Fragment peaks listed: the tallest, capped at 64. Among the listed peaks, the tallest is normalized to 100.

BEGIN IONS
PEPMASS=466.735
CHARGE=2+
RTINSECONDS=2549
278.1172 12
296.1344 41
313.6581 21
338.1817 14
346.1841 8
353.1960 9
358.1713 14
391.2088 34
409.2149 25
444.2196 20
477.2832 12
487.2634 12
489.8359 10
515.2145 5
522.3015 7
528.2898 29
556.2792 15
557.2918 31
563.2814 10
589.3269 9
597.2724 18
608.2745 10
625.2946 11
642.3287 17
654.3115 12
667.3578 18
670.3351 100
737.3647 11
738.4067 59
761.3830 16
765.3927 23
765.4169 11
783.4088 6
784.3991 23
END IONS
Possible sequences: {"ASHLFNLM": 0.95}
Protein match: Glycine--tRNA ligase alpha subunit (glyQ, B8H516)
Species: Caulobacter vibrioides
Order not fixed by the main ion series: A1-H3
Labelled peaks:
mz,ion
296.1344,b3
409.2149,b4
556.2792,b5
670.3351,b6
783.4088,b7
278.1172,b3-H2O
391.2088,b4-H2O
765.3927,b7-H2O
528.2898,a5
642.3287,a6
338.1817,int(SHL)

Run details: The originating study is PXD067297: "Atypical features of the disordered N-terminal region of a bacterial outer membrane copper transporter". The sample was taken from Caulobacter vibrioides NA1000. Recorded for this sample: strain: NA1000; medium: PYE. Cleavage enzyme: trypsin. Run on timsTOF Pro.